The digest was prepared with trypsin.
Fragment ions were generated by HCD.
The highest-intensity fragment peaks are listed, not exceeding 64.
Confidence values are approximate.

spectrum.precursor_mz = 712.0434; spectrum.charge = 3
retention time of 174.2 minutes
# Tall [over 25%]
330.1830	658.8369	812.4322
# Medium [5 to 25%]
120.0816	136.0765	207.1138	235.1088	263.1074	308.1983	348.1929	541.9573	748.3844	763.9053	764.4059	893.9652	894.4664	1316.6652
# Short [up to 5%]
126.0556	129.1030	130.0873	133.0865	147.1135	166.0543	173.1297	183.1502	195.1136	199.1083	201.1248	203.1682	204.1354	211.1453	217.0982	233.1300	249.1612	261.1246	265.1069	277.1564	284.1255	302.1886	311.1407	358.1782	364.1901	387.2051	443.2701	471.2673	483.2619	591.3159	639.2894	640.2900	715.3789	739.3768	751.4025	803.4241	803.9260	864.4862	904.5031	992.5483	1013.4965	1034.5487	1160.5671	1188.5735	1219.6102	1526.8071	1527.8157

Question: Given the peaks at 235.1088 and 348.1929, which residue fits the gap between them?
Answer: Observed difference: 113.0841. Matching residue: leucine or isoleucine (L/I). Residue mass: 113.0841.

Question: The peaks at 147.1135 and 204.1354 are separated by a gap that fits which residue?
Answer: They sit 57.0219 apart, and that matches glycine (G) (residue mass 57.0215).

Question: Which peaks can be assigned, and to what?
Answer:
* 147.1135 = y1 +K
* 204.1354 = y2 +G
* 904.5031 = y8
* 1219.6102 = y11 +GEE
* 1316.6652 = y12 +P
* 658.8369 = y12²⁺
* 715.3789 = y13²⁺ +I
* 1526.8071 = y14 +P
* 763.9053 = y14²⁺
* 812.4322 = y15²⁺ +P
* 893.9652 = y16²⁺ +Y
* 235.1088 = b2 +FS
* 348.1929 = b3 +I
* 129.1030 = y1-H2O
* 130.0873 = y1-NH3
* 803.4241 = y15-H2O²⁺
* 803.9260 = y15-NH3²⁺
* 217.0982 = b2-H2O
* 330.1830 = b3-H2O
* 207.1138 = a2
* 173.1297 = SI-CO internal
* 183.1502 = PI-CO internal
* 195.1136 = PP internal
* 201.1248 = SI internal
* 211.1453 = PI internal
* 233.1300 = YP-CO internal
* 249.1612 = IY-CO internal
* 261.1246 = YP internal
* 277.1564 = IY internal
* 284.1255 = PGE internal
* 308.1983 = PPI internal
* 358.1782 = YPP internal
* 364.1901 = SIY internal
* 591.3159 = PPIPGE internal
* 120.0816 = immonium F
* 136.0765 = immonium Y
* 764.4059 = y14²⁺ 13C
* 894.4664 = y16²⁺ 13C
* 1527.8157 = y14 13C

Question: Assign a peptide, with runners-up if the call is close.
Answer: FSIYPPIPGEESSLRWAGK
Probability correct: 99%

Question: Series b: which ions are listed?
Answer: b2 and b3.

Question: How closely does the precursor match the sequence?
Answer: Calculated m/z: 712.0371; error: +8.8 ppm.